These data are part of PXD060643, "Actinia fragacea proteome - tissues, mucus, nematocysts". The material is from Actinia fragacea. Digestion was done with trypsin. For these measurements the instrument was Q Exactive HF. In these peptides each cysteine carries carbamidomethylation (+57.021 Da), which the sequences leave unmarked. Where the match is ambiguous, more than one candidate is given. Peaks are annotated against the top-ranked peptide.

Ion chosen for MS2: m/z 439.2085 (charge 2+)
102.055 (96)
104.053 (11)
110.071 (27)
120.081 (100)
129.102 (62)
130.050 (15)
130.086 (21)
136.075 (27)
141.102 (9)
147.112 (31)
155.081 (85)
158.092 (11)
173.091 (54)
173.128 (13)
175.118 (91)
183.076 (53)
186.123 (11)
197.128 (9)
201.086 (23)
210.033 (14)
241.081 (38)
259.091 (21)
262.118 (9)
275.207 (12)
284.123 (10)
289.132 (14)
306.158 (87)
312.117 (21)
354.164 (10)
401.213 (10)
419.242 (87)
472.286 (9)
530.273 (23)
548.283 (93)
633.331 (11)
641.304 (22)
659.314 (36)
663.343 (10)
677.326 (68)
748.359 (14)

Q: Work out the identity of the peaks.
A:
- 175.12: y1 +R
- 306.16: y2 +M
- 419.24: y3 +L
- 548.28: y4 +E
- 677.33: y5 +E
- 748.36: y6 +A
- 201.09: b2 +EA
- 158.09: y1-NH3
- 289.13: y2-NH3
- 530.27: y4-H2O
- 659.31: y5-H2O
- 183.08: b2-H2O
- 312.12: b3-H2O
- 102.06: a1
- 173.09: a2
- 241.08: internal EE-H2O
- 259.09: internal EE
- 104.05: Imm-M

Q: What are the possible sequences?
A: EAEELMR
Posterior probability: 99%